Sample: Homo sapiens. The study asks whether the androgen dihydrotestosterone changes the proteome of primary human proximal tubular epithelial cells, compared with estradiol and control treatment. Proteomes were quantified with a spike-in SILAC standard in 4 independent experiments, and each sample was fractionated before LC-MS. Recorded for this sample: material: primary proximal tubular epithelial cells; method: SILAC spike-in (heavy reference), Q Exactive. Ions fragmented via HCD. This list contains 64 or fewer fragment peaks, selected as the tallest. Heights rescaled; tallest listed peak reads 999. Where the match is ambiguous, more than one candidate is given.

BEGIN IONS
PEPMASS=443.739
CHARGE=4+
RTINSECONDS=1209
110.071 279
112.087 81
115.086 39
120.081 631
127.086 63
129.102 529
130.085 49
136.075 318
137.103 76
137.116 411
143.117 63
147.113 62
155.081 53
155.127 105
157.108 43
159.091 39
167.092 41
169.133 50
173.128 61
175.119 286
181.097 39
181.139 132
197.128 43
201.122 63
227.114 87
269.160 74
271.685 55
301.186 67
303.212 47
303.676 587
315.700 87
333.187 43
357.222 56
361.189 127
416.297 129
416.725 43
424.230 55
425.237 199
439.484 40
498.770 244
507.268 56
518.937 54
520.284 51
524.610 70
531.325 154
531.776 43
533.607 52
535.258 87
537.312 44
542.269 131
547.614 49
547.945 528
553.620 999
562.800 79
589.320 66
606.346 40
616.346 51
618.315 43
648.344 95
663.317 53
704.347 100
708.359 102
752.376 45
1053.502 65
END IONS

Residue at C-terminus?
Arginine, i.e. R.

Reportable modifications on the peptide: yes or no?
No modification to report.

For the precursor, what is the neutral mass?
It comes to 1770.927 Da, via (m/z − 1.00728) × 4.

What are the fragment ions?
175.119: y1 +R, 606.346: y4 +FQR, 303.676: y4^2, 361.189: y5^2 +D, 425.237: y6^2 +K, 498.770: y7^2 +F, 562.800: y8^2 +Q, 708.359: y10^2 +YQ, 524.610: y11^3 +R, 553.620: y12^3 +S, 201.122: b2 +LS, 357.222: b3 +R, 520.284: b4 +Y, 648.344: b5 +Q, 157.108: y1-H2O, 589.320: y4-NH3, 704.347: y5-NH3, 416.725: y6-NH3^2, 618.315: y9-NH3^2, 173.128: a2, 439.484: p-NH3^4, 535.258: internal SRYQ, 112.087: immonium R-NH3, 120.081: immonium F, 136.075: immonium Y

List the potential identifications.
LSRYQQFKDFQRR (99%)

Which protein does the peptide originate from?
ATP-dependent RNA helicase DDX39A (DDX39A, O00148), residues 326 to 338; it is shared, with other genes numbering 1.

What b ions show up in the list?
b2, b3, b4 and b5.

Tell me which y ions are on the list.
y1, y4, y5, y6, y7, y8, y10, y11 and y12.

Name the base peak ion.
The ion observed at m/z 553.620 is y12^3. It represents the last 12 residues (SRYQQFKDFQRR), charge 3+.